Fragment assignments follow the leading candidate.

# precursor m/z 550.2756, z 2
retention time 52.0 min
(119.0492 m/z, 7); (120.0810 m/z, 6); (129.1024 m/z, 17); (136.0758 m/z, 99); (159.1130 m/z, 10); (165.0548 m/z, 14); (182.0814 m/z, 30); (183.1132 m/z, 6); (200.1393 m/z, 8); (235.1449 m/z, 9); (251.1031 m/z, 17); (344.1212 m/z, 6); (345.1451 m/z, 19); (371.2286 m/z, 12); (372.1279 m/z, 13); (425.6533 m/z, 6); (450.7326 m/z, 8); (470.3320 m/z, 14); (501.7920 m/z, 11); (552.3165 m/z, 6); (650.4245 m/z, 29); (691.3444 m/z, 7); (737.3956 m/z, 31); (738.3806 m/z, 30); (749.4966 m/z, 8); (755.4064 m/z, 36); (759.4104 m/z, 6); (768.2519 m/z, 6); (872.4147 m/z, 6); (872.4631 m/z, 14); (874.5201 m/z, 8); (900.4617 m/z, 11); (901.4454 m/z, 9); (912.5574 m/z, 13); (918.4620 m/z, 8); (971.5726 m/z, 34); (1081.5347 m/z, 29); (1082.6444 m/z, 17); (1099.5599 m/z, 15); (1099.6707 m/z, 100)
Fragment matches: 182.0814 (y1), 345.1451 (y2), 872.4147 (y7), 755.4064 (b7), 918.4620 (b8), 552.3165 (b5-NH3), 737.3956 (b7-H2O), 738.3806 (b7-NH3), 900.4617 (b8-H2O), 901.4454 (b8-NH3), 450.7326 (b8-H2O++), 200.1393 (a2), 136.0758 (immonium Y)
Best match: QVKNVADYY (confidence 90%)
Calculated mass: 1098.5346 Da; Matched intensity: 41%; Bonds covered: 3 of 8; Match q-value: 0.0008; Protein: V-type proton ATPase subunit d 1 (ATP6V0D1, P61421); Protein positions: 263-271; Species: Homo sapiens; Measured neutral mass: 1098.537 Da

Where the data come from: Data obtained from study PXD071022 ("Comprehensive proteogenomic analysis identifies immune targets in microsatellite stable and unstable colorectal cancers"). Taxonomy: Homo sapiens. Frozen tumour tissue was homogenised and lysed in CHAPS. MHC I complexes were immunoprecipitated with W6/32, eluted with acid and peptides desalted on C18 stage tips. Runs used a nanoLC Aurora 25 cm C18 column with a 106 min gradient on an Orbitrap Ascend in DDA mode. No protease digestion was performed before the peptides were measured. Acquired on Orbitrap Ascend.